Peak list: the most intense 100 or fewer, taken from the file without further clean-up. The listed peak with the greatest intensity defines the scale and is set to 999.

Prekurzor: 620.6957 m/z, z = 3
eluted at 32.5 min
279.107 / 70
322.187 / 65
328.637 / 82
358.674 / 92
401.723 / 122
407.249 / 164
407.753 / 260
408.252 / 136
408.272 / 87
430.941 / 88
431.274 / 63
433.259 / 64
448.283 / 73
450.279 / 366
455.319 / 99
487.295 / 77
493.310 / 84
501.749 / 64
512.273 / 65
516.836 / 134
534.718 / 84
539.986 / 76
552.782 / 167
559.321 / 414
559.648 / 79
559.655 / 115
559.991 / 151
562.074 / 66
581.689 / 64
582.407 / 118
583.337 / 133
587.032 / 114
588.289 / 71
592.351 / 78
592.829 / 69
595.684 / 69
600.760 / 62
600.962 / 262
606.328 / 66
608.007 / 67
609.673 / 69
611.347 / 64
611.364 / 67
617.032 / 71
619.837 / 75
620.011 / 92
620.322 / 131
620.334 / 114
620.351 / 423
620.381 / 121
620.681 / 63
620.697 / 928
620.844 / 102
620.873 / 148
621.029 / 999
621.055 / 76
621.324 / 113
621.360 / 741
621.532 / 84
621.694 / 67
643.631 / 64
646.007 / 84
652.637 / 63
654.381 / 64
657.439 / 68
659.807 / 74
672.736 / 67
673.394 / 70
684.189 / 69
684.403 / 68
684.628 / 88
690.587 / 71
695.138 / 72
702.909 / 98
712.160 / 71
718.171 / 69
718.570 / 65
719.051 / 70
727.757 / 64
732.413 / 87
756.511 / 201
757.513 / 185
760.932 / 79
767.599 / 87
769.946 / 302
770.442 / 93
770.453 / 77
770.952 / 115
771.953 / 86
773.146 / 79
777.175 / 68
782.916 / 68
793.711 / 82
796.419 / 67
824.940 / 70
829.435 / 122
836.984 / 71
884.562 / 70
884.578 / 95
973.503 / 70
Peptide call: LAHHEQLFQVARKLLG
Probability: 90%
Modifications: none; Molecular formula: C85H138N26O21; Intensity explained: 19%; Backbone bonds with an ion: 8 of 15; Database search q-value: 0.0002; Protein match: Proline dehydrogenase 1, mitochondrial (Prodh, Q9WU79); Protein's organism: Mus musculus; Observed mass: 1859.065 Da; Order not fixed by the main ion series: L1-A2, H4-E5, A11-G16
Explained peaks:
- y6, 657.44
- y7, 756.51
- y8, 884.56
- y13^2, 769.95
- y14^3, 559.32
- b3, 322.19
- b5, 588.29
- b6^2, 358.67
- b7, 829.44
- b9^2, 552.78
- y13-18^2, 760.93
- y14^3 isotope, 559.66
- y14^3 2nd isotope, 559.99
- y7 isotope, 757.51
- y13^2 isotope, 770.44
- y13^2 isotope, 770.45
- y13^2 2nd isotope, 770.95

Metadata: Origin (species): Mus musculus. A protease was not used on the sample before the peptides were measured. Acquisition instrument: timsTOF HT.